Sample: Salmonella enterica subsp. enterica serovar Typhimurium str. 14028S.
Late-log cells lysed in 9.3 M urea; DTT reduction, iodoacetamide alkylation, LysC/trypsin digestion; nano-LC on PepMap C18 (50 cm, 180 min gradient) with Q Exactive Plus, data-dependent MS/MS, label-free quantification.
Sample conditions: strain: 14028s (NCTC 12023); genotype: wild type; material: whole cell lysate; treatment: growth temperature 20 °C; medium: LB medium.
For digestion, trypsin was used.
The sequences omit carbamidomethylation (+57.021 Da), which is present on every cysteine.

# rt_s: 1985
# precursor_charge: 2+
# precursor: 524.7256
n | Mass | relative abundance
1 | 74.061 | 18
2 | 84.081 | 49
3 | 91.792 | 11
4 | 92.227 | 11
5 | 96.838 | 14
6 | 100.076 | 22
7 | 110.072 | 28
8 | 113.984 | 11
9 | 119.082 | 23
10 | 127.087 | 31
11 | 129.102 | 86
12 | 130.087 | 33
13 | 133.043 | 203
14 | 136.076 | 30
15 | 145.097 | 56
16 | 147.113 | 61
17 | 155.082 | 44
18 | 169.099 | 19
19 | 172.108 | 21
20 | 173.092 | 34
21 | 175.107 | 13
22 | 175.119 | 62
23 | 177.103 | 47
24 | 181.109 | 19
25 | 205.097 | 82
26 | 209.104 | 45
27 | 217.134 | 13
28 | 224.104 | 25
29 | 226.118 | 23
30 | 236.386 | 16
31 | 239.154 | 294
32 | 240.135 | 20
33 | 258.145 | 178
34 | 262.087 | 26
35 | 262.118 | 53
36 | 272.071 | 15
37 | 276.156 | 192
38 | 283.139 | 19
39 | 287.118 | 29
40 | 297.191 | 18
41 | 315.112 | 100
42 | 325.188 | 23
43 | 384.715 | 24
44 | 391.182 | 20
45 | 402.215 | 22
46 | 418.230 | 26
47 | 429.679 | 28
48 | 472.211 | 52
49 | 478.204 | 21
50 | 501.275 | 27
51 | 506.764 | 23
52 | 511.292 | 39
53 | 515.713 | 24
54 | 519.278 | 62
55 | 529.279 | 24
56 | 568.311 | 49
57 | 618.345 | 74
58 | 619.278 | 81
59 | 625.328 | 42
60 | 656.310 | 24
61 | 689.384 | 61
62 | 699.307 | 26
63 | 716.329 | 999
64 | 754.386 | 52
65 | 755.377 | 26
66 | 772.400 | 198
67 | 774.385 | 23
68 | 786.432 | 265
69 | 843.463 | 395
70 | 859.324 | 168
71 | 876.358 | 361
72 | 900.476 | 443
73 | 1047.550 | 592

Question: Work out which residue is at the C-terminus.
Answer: Arginine, R.

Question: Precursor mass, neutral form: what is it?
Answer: 1047.437 Da, from (m/z − 1.00728) × 2.

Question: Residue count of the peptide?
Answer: 8 residues in total.

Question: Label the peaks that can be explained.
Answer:
* 175.12 = y1 +R
* 472.21 = y3 +CH
* 619.28 = y4 +F
* 716.33 = y5 +P
* 876.36 = y6 +C
* 173.09 = b2 +AT
* 699.31 = y5-NH3
* 859.32 = y6-NH3
* 155.08 = b2-H2O
* 315.11 = b3-H2O
* 145.10 = a2
* 74.06 = imm T
* 110.07 = imm H
* 133.04 = imm C(cam)

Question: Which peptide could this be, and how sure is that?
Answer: ATCPFCHR
Reliability: confident
Probable co-eluting peptide: FGGPAVKDEK (2+), giving y1 147.11, b2 205.10, b3 262.12, y2 276.16, y3 391.18, y4 519.28, b6 529.28, y5 618.35, y6 689.38, b8 772.40, y7 786.43, y8 843.46, y9 900.48